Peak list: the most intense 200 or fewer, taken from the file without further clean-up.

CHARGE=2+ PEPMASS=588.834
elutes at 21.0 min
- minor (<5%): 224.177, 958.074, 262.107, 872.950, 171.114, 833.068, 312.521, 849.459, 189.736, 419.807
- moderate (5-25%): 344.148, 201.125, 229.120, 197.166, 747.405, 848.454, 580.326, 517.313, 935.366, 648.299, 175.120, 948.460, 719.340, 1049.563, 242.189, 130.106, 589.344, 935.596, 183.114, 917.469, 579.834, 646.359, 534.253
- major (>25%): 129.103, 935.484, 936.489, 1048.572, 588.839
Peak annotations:
| m/z | ion |
|---|---|
| 175.120 | y1+ +R |
| 517.313 | y4+ +TLQ |
| 646.359 | y5+ +E |
| 747.405 | y6+ +T |
| 848.454 | y7+ +T |
| 935.484 | y8+ +S |
| 1048.572 | y9+ +I |
| 242.189 | b2+ +KI |
| 917.469 | y8-H2O+ |
| 224.177 | b2-H2O+ |
| 579.834 | precursor-H2O++ |
| 580.326 | precursor-NH3++ |
| 588.839 | precursor++ |
| 183.114 | internal IS-H2O |
| 201.125 | internal IS |
| 589.344 | precursor++ isotope |
| 849.459 | y7+ isotope |
| 936.489 | y8+ isotope |
Top hit: KISTTETLQR
Certainty: 0.99
Modified residues: none | Monoisotopic mass: 1175.6510 Da | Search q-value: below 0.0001 | Neutral mass: 1175.653 Da

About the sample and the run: For digestion, trypsin was used. The fragmentation method was HCD, and the measurements were made on Orbitrap Exploris 480.